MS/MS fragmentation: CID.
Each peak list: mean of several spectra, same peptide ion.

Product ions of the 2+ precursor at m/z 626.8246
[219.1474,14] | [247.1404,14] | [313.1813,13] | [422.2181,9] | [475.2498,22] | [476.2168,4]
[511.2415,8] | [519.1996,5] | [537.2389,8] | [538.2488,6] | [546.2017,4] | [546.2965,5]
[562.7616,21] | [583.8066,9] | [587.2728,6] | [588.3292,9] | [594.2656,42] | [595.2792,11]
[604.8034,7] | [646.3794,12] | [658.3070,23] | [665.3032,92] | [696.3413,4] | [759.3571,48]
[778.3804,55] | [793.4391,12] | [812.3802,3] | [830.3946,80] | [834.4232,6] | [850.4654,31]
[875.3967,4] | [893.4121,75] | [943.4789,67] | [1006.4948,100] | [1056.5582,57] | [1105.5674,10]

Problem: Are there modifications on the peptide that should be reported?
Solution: No, there is none to report.

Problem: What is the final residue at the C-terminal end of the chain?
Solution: K (lysine).

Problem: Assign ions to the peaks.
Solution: 219.15 a2; 247.14 b2; 422.22 y4; 475.25 b4; 537.24 y5; 538.25 y5 isotope; 588.33 b5; 594.27 y6; 595.28 y6 isotope; 665.30 y7; 778.38 y8; 875.40 y9-H2O; 893.41 y9; 1006.49 y10; 1105.57 y11

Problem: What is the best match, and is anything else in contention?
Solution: FVIDIAGDSTSK [near certain]

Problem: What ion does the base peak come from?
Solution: m/z 1006.4948 = y10; the last 10 residues (IDIAGDSTSK), charge 1+.

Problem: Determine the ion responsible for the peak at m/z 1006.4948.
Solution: The m/z 1006.4948 peak is y10, meaning the last 10 residues (IDIAGDSTSK), charge 1+.

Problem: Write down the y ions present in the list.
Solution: y4, y5, y6, y7, y8, y9, y10 and y11.

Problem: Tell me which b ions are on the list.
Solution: b2, b4 and b5.